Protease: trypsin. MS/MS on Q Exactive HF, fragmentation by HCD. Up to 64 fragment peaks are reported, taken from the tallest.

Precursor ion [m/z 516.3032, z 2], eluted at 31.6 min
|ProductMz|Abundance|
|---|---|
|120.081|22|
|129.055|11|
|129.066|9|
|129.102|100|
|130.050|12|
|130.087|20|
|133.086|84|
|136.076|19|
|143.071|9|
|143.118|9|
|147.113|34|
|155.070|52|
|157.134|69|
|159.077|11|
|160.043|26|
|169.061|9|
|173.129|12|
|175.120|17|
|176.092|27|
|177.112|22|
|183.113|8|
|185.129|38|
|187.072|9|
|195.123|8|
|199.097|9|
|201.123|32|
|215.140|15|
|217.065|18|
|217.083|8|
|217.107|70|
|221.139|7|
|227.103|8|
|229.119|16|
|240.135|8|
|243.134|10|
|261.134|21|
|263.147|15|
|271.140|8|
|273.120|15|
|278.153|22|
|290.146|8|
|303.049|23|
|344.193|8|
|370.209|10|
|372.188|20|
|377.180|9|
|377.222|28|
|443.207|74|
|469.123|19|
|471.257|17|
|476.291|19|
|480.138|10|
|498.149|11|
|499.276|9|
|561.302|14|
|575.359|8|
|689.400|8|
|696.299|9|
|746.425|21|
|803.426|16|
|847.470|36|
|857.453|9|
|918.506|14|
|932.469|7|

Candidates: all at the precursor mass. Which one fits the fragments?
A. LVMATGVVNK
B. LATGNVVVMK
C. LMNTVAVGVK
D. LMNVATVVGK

B (LATGNVVVMK).

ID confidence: 99%
Peak labels: 129.102: y1-H2O+, 157.134: a2+, 185.129: b2+, 847.470: y8+, 147.113: y1+, 377.222: y3+, 278.153: y2+, 746.425: y7+, 130.087: y1-NH3+, 372.188: internal TGNV, 476.291: y4+, 273.120: internal TGN, 918.506: y9+, 370.209: internal GNVV, 271.140: internal GNV, 689.400: y6+, 575.359: y5+